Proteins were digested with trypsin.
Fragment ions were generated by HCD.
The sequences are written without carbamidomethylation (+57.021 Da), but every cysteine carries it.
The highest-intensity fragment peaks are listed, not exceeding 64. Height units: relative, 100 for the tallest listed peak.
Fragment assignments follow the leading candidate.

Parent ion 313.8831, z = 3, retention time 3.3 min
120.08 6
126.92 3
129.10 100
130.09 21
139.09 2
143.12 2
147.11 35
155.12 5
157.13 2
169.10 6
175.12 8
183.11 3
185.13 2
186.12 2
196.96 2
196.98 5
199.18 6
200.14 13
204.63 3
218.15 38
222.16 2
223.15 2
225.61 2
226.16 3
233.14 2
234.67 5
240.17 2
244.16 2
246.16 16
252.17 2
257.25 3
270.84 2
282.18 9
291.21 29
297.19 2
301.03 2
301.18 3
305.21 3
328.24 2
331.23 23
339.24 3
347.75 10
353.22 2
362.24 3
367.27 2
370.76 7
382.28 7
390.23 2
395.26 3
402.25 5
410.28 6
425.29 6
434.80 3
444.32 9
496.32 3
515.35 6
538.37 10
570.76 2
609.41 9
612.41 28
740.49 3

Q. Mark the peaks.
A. y1-H2O (129.10), y1-NH3 (130.09), y1 (147.11), internal-AL-CO (157.13), internal-PA (169.10), b2-NH3 (183.11), internal-AL (185.13), b2 (200.14), b4-NH3^2 (204.63), y2 (218.15), internal-KP (226.16), internal-PAL (282.18), internal-KPA (297.19), b6^2 (305.21), b3 (328.24), y3 (331.23), y7-NH3^2 (362.24), y7^2 (370.76), internal-PALI (395.26), internal-KPAL (410.28), b4 (425.29), y8^2 (434.80), y4 (444.32), b5 (496.32), y5 (515.35), b6 (609.41), y6 (612.41)

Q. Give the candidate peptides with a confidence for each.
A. AKKPALIAK
Estimated confidence: almost certain, 99%
Alternative assignments: none

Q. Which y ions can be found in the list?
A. y1, y2, y3, y4, y5, y6, y7 and y8.